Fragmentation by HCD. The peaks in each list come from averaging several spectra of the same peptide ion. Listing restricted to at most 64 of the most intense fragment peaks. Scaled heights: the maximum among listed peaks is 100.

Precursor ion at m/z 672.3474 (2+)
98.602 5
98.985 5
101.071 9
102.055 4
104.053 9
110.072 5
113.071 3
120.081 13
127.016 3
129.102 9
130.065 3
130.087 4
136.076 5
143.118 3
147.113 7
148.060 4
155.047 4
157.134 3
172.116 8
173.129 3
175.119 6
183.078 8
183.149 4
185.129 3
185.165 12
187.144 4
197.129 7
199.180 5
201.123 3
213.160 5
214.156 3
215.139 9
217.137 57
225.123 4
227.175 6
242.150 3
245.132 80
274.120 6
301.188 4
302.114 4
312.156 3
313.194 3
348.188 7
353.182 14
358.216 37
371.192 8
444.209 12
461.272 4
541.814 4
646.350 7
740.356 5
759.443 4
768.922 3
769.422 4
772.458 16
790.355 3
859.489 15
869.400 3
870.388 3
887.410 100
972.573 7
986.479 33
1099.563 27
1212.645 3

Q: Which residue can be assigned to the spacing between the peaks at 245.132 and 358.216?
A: They sit 113.084 apart, and that matches leucine or isoleucine (L/I) (residue mass 113.084).

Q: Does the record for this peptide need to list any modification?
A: No.

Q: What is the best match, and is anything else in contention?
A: MLIVPLRDEEE
Chance of being right: 99%

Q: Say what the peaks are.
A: y7 = 887.410, b2 = 245.132, a2 = 217.137, b3 = 358.216, y8 = 986.479, y9 = 1099.563, y7^2+ = 444.209, int. IV-CO = 185.165, imm. M = 104.053, int. VP = 197.129, int. LI = 227.175, int. IV = 213.160, int. LI-CO = 199.180, int. PLRDEE = 740.356, imm. E = 102.055, y1 = 148.060, y10 = 1212.645, y7-NH3 = 870.388, y6 = 790.355, y7-H2O = 869.400

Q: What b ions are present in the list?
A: b2 and b3.

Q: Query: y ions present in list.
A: y1, y6, y7, y8, y9 and y10.

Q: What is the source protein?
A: Universal stress protein A (uspA, P0AED0), residues 134 to 144.

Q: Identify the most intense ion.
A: The peak at m/z 887.410 is assigned to y7, which represents the last 7 residues (PLRDEEE), charge 1+.